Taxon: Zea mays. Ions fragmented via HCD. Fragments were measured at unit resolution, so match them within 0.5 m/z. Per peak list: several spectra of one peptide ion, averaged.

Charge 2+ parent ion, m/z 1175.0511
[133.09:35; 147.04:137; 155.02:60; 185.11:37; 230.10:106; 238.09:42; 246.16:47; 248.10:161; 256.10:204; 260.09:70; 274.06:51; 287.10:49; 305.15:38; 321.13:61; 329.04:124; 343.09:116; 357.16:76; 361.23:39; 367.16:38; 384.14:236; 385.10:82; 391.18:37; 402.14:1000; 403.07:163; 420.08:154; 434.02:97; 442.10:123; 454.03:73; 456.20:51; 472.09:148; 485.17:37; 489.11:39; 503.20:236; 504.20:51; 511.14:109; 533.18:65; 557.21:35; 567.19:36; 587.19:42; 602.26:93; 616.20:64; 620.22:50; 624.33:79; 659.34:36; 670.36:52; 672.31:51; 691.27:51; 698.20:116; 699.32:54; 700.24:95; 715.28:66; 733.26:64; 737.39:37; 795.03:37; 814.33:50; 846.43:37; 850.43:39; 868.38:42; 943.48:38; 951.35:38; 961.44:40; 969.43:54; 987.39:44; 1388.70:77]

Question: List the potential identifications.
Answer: VC(cam)C(cam)LSIIDPGDSDIISTTPGTQ, probability 0.99

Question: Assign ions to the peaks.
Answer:
| m/z | ion |
|---|---|
| 147.04 | y_1 |
| 230.10 | y_2-H2O |
| 248.10 | y_2 |
| 260.09 | b_2 |
| 287.10 | y_3-H2O |
| 305.15 | y_3 |
| 384.14 | y_4-H2O |
| 402.14 | y_4 |
| 403.07 | y_4 13C |
| 420.08 | b_3 |
| 485.17 | y_5-H2O |
| 503.20 | y_5 |
| 504.20 | y_5 13C |
| 533.18 | b_4 |
| 587.19 | y_6-NH3 |
| 602.26 | b_5-H2O |
| 620.22 | b_5 |
| 691.27 | y_7 |
| 715.28 | b_6-H2O |
| 733.26 | b_6 |
| 846.43 | b_7 |
| 943.48 | b_8-H2O |
| 961.44 | b_8 |
| 1388.70 | y_14 |

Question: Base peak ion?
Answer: The identity of the m/z 402.14 peak is y_4: the last 4 residues (PGTQ), charge 1+.

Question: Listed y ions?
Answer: y1, y2, y3, y4, y5, y7 and y14.

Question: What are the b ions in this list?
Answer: b2, b3, b4, b5, b6, b7 and b8.

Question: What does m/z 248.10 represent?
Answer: At m/z 248.10 the ion is y_2, which denotes the last 2 residues (TQ), charge 1+.